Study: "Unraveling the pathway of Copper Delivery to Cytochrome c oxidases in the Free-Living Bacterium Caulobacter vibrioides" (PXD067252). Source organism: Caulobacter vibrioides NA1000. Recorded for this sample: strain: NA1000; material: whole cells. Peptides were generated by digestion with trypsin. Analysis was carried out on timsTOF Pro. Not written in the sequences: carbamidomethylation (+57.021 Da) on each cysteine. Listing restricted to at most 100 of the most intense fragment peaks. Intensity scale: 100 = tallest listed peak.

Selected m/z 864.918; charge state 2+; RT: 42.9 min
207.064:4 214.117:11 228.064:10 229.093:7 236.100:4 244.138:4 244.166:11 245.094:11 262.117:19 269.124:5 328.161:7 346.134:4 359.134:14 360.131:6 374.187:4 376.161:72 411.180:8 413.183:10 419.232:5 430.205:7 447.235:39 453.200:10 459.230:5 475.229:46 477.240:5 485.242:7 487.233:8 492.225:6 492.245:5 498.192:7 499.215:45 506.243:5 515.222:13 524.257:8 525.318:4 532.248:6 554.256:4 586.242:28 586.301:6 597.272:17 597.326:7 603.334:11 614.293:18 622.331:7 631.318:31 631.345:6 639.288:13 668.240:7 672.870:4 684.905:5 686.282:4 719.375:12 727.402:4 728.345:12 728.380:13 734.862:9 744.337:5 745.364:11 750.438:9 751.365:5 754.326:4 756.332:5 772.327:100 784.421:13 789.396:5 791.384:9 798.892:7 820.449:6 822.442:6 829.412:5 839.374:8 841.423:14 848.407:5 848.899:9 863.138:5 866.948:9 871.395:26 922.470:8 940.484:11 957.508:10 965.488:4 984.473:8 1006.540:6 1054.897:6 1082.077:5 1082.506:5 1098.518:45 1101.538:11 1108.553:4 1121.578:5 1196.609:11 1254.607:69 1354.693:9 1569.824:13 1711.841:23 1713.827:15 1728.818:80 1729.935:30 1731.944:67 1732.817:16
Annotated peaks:
ion	m/z
y4	499.215
y5	586.242
y6	772.327
y7	871.395
y8	984.473
y9	1098.518
y11	1254.607
y14++	791.384
b2	262.117
b3	376.161
b4	475.229
b5	532.248
b6	631.318
b7	745.364
b9	957.508
y6-H2O	754.326
b2-NH3	245.094
b3-NH3	359.134
b5-NH3	515.222
b6-NH3	614.293
b7-NH3	728.345
b8-NH3	841.423
b9-NH3	940.484
b14-H2O++	789.396
a4	447.235
precursor	1728.818
NV internal	214.117
NN internal	229.093
NNV internal	328.161
WSHL internal	524.257
Proposed peptide: FNNVGVNLVWSHLDD
ID confidence: 0.99
Mods: none; Elemental formula: C78H113N21O24; Monoisotopic mass: 1727.8267 Da; Share of listed intensity explained: 56%; Bond coverage: 11 of 14; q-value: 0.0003; From protein: TonB-dependent receptor (CCNA_02910, A0A0H3CBS1); Protein's organism: Caulobacter vibrioides; Stretches of unproven order: H12-D15